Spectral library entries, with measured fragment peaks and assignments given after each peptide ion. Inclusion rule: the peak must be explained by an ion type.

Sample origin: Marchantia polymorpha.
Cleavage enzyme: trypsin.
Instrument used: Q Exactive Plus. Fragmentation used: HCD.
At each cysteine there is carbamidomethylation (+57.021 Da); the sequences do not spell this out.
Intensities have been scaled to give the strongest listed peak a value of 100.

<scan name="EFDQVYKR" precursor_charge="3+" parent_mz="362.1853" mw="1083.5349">
<peak_mz>101.071 102.055 112.087 120.081 136.075 175.118 233.642 235.106 244.092 249.122 259.107 263.101 283.176 286.185 303.213 319.171 338.692 343.160 347.204 374.133 391.159 395.711 396.205 404.717 466.276 478.249 565.343 676.370 693.395 808.426</peak_mz>
<abundance>4 7 3 100 35 35 10 3 23 5 10 3 8 2 13 8 52 3 8 3 3 4 7 42 38 7 33 5 3 3</abundance>
<label>"imm. Q" "a1" "imm. R-NH3" "imm. F" "imm. Y" "y1" "y3(2+)" "int(FD-CO)" "int(DQ)" "a2" "b2-H2O" "int(FD)" "y4(2+)" "y2-NH3" "y2" "y7(3+)" "y5-NH3(2+)" "int(DQV)" "y5(2+)" "b3-H2O" "int(FDQ)" "y6-H2O(2+)" "y6-NH3(2+)" "y6(2+)" "y3" "y7(2+)" "y4" "y5-NH3" "y5" "y6"</label>
</scan>
Est. probability: 0.99

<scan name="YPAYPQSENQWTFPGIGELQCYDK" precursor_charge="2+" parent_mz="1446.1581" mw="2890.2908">
<peak_mz>136.075 169.097 226.117 233.129 261.122 313.150 332.159 389.179 425.201 467.228 495.223 556.235 557.271 585.234 684.290 696.258 713.285 720.344 826.365 936.399 1012.434 1178.499 1182.527 1190.541 1199.053 1279.596 1364.588 1426.664 1437.120 1465.626 1527.738 1594.660 1595.687 1612.680 1713.789 2397.054</peak_mz>
<abundance>5 6 7 9 12 6 44 5 9 29 21 5 6 17 9 5 9 6 13 10 37 11 12 6 27 100 7 27 7 6 19 10 5 12 16 8</abundance>
<label>"imm. Y" "int(PA)" "int(PQ)" "a2" "b2" "int(PQS)" "b3" "int(YPQ)" "y3" "a4" "b4" "int(PQSEN)" "int(PAYPQ)" "y4" "int(PQSENQ)" "y5-NH3" "y5" "b6" "y6" "b8" "y8" "b10" "y10" "y20-NH3(2+)" "y20(2+)" "y11" "b11" "y12" "precursor-H2O(2+)" "b12" "y13" "b13-H2O" "b13-NH3" "b13" "y14" "y20"</label>
</scan>
Est. probability: 0.99

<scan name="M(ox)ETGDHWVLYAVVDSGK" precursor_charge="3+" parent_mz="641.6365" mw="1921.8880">
<peak_mz>102.055 110.071 129.102 130.086 136.076 143.118 147.112 159.091 171.112 186.124 204.134 207.113 235.107 249.090 249.159 259.074 277.085 277.153 291.165 406.193 437.162 486.696 505.260 604.328 623.241 675.365 687.237 823.911 838.431 873.321 951.515 972.383 1050.589 1085.462</peak_mz>
<abundance>12 21 39 12 100 13 26 83 20 10 29 11 12 15 33 11 21 25 46 38 26 14 50 44 11 56 27 15 67 14 45 16 18 18</abundance>
<label>"imm. E" "imm. H" "y1-H2O" "y1-NH3" "imm. Y" "int(AV-CO)" "y1" "imm. W" "int(AV)" "y2-H2O" "y2" "int(YA-CO)" "int(YA)" "a2" "int(LY-CO)" "b2-H2O" "b2" "int(LY)" "y3" "y4" "b7(2+)" "b8(2+)" "y5" "y6" "b6-CH4SO" "y7" "b6" "y15(2+)" "y8" "b7" "y9" "b8" "y10" "b9"</label>
</scan>
Est. probability: 0.99